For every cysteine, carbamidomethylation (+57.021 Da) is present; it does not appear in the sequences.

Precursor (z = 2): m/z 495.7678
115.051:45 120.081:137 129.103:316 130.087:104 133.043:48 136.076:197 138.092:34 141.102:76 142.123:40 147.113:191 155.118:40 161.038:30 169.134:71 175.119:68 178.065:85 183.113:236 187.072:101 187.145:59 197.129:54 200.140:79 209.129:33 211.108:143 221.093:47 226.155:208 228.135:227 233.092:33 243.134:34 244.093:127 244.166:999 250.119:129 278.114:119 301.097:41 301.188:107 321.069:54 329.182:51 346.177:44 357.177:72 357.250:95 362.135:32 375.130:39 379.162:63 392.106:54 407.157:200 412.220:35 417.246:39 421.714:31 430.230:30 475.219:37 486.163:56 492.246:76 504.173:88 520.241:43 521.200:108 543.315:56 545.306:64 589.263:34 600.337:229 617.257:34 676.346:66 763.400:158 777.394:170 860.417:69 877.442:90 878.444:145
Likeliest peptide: INYGGEIPK (prob. 0.99)
Elemental formula: C45H71N11O14
Theoretical neutral mass: 989.5182 Da
Mass error: +2.9 ppm
Share of listed intensity explained: 61%
Bond coverage: 7 of 8
Organism: Mus musculus
Peak labels:
115.051 45 GG internal
120.081 137 ?
129.103 316 y1-H2O
130.087 104 y1-NH3
133.043 48 ?
136.076 197 Y immonium
138.092 34 ?
141.102 76 ?
142.123 40 ?
147.113 191 y1
155.118 40 ?
161.038 30 ?
169.134 71 ?
175.119 68 ?
178.065 85 ?
183.113 236 ?
187.072 101 GE internal
187.145 59 ?
197.129 54 ?
200.140 79 a2
209.129 33 ?
211.108 143 b2-NH3
221.093 47 YG internal
226.155 208 y2-H2O
228.135 227 b2
233.092 33 ?
243.134 34 EI internal
244.093 127 GGE internal
244.166 999 y2
250.119 129 NY-CO internal
278.114 119 NY internal
301.097 41 ?
301.188 107 ?
321.069 54 ?
329.182 51 ?
346.177 44 ?
357.177 72 GGEI internal
357.250 95 y3
362.135 32 ?
375.130 39 ?
379.162 63 ?
392.106 54 ?
407.157 200 YGGE internal
412.220 35 ?
417.246 39 ?
421.714 31 ?
430.230 30 ?
475.219 37 ?
486.163 56 ?
492.246 76 ?
504.173 88 ?
520.241 43 ?
521.200 108 ?
543.315 56 y5
545.306 64 ?
589.263 34 ?
600.337 229 y6
617.257 34 b6-NH3
676.346 66 ?
763.400 158 y7
777.394 170 ?
860.417 69 y8-NH3
877.442 90 y8
878.444 145 ?

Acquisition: Sampled organism(s): Mus musculus. Conditions of this sample: strain: C57BL/6J; material: isolated lung alveolar type 2 cells; genotype: Sftpc I73T knock-in (I73T/CreERT). Proteins were subjected to digestion with trypsin. Acquisition: HCD on Q Exactive HF.